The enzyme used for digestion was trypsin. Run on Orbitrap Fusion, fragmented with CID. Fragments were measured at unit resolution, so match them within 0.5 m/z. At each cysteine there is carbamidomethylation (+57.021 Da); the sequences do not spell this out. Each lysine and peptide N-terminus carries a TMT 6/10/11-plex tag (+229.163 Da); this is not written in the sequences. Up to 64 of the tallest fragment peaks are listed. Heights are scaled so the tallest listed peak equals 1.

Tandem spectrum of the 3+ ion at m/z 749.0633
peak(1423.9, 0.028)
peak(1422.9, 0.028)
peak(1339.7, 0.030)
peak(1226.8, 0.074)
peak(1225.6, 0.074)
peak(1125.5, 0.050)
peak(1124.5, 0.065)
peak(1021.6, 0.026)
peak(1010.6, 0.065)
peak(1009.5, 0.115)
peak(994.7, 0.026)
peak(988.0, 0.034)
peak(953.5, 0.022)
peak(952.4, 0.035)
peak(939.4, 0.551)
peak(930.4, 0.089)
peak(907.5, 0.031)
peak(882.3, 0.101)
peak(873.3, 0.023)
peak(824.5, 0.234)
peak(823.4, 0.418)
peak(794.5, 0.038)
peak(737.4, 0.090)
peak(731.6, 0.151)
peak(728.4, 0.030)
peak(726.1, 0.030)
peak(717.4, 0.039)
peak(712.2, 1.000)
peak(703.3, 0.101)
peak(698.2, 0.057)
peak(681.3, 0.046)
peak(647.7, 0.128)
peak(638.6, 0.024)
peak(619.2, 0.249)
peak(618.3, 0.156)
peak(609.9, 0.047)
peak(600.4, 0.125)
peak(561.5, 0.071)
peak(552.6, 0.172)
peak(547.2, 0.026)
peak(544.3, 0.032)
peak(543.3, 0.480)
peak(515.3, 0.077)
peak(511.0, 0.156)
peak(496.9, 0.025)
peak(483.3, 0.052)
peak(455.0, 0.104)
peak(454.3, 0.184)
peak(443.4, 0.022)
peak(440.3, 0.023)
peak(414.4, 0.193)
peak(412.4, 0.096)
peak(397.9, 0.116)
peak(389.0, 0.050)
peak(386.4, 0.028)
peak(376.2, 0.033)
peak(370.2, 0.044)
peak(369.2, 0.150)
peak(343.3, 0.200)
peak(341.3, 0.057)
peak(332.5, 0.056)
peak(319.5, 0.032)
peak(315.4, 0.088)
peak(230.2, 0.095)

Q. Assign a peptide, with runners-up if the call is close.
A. NVHTLLLTDGEPNENPPR, very high

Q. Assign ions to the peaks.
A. b11^2+ at 712.2 | b15^2+ at 939.4 | y7 at 823.4 | b9^2+ at 619.2 | y7 isotope at 824.5 | b6^2+ at 454.3 | b7^2+ at 511.0 | y3 at 369.2 | b10^2+ at 647.7 | b5^2+ at 397.9 | y9 at 1009.5 | b14^2+ at 882.3 | b11-H2O^2+ or b11-NH3^2+ at 703.3 | y7^2+ at 412.4 | b15-H2O^2+ or b15-NH3^2+ at 930.4 | y11 at 1225.6 | b8^2+ at 561.5 | y9 isotope at 1010.6 | y10 at 1124.5 | b4^2+ at 341.3 | y4 at 483.3 | y10 isotope at 1125.5 | b4 at 681.3 | y3 isotope at 370.2 | b5 at 794.5 | y8 at 952.4 | b6 at 907.5 | b11 isotope at 1423.9 | b11 at 1422.9 | y8 isotope at 953.5 | b2 at 443.4